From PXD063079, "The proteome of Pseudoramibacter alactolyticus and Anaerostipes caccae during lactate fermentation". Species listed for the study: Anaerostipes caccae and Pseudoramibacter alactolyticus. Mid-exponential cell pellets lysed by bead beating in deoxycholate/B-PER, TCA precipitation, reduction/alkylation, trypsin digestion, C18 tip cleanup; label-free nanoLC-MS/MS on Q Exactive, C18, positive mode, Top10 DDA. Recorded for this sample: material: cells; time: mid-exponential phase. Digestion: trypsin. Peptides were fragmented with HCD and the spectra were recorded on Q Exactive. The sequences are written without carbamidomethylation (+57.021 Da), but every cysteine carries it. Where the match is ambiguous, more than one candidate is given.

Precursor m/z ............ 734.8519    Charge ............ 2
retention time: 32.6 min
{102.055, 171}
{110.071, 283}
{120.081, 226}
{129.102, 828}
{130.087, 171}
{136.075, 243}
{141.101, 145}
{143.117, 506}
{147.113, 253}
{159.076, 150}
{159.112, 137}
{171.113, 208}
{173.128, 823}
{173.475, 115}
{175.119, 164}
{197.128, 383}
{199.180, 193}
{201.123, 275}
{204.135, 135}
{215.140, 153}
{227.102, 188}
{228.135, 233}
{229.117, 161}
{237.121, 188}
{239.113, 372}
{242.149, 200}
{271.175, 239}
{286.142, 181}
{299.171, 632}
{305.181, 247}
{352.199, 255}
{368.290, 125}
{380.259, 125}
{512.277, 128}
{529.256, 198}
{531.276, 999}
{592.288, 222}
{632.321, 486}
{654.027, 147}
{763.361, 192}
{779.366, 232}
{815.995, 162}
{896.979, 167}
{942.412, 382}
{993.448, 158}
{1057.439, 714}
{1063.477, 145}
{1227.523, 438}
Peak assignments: {"147.113": "y1+ +K", "204.135": "y2+ +G", "305.181": "y3+ +T", "531.276": "y5+ +PE", "632.321": "y6+ +T", "779.366": "y7+ +M[+15.9949]", "942.412": "y8+ +Y", "1057.439": "y9+ +D", "242.149": "b3+ +GAI", "299.171": "b4+ +G", "129.102": "y1-H2O+", "130.087": "y1-NH3+", "993.448": "y9-CH4SO+", "271.175": "a4+", "286.142": "GID internal", "102.055": "imm(E)", "136.075": "imm(Y)"}
Peptide: GAIGIDYM[+15.9949]TPETGK
Confidence: confident, 99%
Also possible: none
Mods: oxidation on M8
Theoretical neutral mass: 1467.6915 Da
Cleavages seen: 10 of 13
Protein: DUF3862 domain-containing protein (HMP0721_0826, E6MFR5)
Position in protein: 47-60
Precursor neutral mass: 1467.689 Da